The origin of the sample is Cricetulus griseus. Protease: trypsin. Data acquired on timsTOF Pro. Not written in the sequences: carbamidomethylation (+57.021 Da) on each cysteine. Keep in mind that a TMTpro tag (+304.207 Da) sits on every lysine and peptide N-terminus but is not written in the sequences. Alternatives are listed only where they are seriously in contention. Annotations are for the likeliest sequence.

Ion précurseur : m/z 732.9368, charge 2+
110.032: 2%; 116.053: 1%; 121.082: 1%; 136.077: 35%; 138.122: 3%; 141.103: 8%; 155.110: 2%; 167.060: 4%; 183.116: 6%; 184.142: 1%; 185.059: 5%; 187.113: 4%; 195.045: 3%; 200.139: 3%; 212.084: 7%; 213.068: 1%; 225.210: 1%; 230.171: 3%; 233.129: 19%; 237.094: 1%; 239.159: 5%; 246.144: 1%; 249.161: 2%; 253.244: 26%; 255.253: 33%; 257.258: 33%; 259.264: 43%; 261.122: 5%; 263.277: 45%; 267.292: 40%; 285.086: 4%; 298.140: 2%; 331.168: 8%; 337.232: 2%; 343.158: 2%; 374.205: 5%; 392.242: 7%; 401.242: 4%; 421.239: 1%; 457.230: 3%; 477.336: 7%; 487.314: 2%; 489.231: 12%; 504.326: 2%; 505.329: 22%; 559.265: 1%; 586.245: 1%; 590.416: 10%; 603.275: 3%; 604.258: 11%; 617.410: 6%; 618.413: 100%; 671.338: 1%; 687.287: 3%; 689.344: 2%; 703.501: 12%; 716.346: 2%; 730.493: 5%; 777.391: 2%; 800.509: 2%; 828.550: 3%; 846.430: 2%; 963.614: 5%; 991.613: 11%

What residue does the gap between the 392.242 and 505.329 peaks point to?
The distance between the peaks is 113.087, which fits the residue mass of leucine or isoleucine (L/I), 113.084.

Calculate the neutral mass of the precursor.
Neutral mass = 2 × (m/z − 1.00728) = 1463.859 Da.

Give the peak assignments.
136.077 immonium Y; 246.144 y2; 343.158 y3-H2O; 374.205 int IPY; 392.242 b1; 457.230 y4-NH3; 477.336 a2; 487.314 b2-H2O; 489.231 int PYLD; 505.329 b2; 590.416 a3; 603.275 int PYLDN; 618.413 b3; 828.550 b5; 963.614 a6; 991.613 b6

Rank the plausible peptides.
SLLIPYLDNL
Confidence: 0.98

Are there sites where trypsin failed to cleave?
Zero.

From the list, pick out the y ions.
y2.

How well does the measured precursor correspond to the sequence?
The error is +2.1 ppm relative to the theoretical m/z of 732.9353.

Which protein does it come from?
Importin-5 (Ipo5, A0A9J7F3T2), residues 448 to 457 (shared; other genes: 2).